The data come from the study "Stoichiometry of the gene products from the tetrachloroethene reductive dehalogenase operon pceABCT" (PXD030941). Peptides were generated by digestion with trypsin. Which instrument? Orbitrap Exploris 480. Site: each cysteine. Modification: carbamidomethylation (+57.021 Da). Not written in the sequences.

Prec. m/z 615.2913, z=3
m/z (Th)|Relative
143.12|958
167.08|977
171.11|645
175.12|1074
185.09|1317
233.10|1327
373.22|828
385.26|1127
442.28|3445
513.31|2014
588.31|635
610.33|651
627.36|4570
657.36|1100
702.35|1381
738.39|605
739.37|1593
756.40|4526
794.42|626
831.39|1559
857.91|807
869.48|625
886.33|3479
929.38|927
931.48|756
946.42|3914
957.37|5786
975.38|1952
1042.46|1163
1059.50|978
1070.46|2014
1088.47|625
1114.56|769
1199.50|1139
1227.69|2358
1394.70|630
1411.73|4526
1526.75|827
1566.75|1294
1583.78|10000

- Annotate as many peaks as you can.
  175.12: y1+
233.10: a2+
385.26: y3+
442.28: y4+
513.31: y5+
610.33: y6-NH3+
627.36: y6+
738.39: y7-H2O+
739.37: y7-NH3+
756.40: y7+
857.91: y16++
869.48: y8+
886.33: b8-H2O+
957.37: b9-H2O+
975.38: b9+
1070.46: b10-H2O+
1088.47: b10+
1199.50: b11-H2O+
1394.70: y13-NH3+
1411.73: y13+
1526.75: y14+
1566.75: y15-NH3+
1583.78: y15+

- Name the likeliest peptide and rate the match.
  EMGDGREEAIENAGPIR, almost certain, 99%